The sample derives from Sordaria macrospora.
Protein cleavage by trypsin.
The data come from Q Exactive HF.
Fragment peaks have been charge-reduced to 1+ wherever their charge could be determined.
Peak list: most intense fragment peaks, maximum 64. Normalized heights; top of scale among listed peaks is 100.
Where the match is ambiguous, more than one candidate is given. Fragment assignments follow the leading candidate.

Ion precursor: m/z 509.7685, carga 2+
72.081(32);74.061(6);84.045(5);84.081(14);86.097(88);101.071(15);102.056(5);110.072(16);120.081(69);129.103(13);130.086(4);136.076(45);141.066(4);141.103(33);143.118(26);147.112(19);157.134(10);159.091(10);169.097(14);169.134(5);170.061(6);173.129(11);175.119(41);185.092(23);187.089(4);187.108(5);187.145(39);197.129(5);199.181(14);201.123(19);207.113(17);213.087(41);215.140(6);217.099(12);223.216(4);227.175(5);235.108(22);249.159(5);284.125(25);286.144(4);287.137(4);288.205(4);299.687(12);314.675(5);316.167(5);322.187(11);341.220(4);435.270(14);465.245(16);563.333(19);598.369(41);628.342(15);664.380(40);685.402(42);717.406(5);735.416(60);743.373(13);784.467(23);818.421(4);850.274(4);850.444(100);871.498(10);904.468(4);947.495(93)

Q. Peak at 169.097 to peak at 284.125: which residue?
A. Gap: 115.028 | Match: aspartate (D) | Residue mass: 115.027

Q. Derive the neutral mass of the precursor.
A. It is 1017.522 Da, since (m/z − 1.00728) × 2 gives that value.

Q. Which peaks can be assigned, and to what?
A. 850.444 -> y_7; 947.495 -> y_8; 86.097 -> Imm-L/I; 120.081 -> Imm-F; 735.416 -> y_6; 175.119 -> y_1; 213.087 -> int(PD); 664.380 -> y_5; 141.103 -> a_2; 284.125 -> b_3; 185.092 -> int(PD-CO); 563.333 -> y_4; 465.245 -> y_8-H2O++; 101.071 -> Imm-Q; 435.270 -> y_3; 169.097 -> b_2; 74.061 -> Imm-T; 84.045 -> Imm-Q-NH3; 717.406 -> y_6-H2O; 288.205 -> y_2

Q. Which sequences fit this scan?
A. APDATQFIR, very high, 99%